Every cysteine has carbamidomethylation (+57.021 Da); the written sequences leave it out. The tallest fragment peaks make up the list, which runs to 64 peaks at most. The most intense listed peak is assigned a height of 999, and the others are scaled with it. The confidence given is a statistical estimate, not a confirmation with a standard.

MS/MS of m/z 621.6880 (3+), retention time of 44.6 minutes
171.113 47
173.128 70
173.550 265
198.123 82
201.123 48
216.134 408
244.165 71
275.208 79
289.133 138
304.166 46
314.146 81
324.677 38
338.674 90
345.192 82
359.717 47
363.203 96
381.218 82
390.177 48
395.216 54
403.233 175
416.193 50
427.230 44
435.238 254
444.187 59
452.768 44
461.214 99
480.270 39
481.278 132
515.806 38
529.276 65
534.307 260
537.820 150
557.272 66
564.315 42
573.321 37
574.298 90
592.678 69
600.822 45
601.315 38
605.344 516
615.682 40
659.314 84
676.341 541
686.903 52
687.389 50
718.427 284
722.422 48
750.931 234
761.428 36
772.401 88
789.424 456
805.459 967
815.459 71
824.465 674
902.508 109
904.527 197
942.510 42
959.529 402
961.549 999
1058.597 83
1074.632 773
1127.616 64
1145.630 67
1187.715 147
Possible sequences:
1) ISVNDFIIKASALACLK | 90%
Modifications: only the fixed ones
Molecular formula: C84H143N21O24S
Calculated mass: 1862.0336 Da
Precursor mass error: +4.6 ppm
Explained intensity: 36%
Cleavages seen: 7 of 16
Protein: Dihydrolipoyllysine-residue acetyltransferase component of pyruvate dehydrogenase complex, mitochondrial (Dlat, Q8BMF4)
Location: 469-485
Residues the ladder does not order: I1-S2, V3-F6, A10-L13, C15-K17
Ion assignments: 173.128 a2 | 201.123 b2 | 481.278 y9²⁺ | 515.806 b9²⁺ | 537.820 y10²⁺ | 615.682 parent-H2O³⁺ | 659.314 b6-NH3 | 676.341 b6 | 686.903 b13²⁺ | 722.422 b14²⁺ | 761.428 a7 | 772.401 b7-NH3 | 789.424 b7 | 815.459 y8-H2O | 902.508 b8 | 961.549 y9 | 1074.632 y10 | 1187.715 y11

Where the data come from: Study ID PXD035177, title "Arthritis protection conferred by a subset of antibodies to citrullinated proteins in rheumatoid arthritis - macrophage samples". Species: Mus musculus. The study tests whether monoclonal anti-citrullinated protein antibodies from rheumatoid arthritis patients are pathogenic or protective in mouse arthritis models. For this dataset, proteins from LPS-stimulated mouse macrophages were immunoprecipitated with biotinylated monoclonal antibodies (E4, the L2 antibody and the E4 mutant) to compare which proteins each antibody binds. Sample conditions: material: macrophage protein extract; treatment: LPS stimulation overnight; dose: 500 ng/ml LPS; extract: immunoprecipitation with biotinylated monoclonal antibody. The proteins underwent trypsin digestion. The fragmentation method was HCD, and the measurements were made on Orbitrap Fusion Lumos.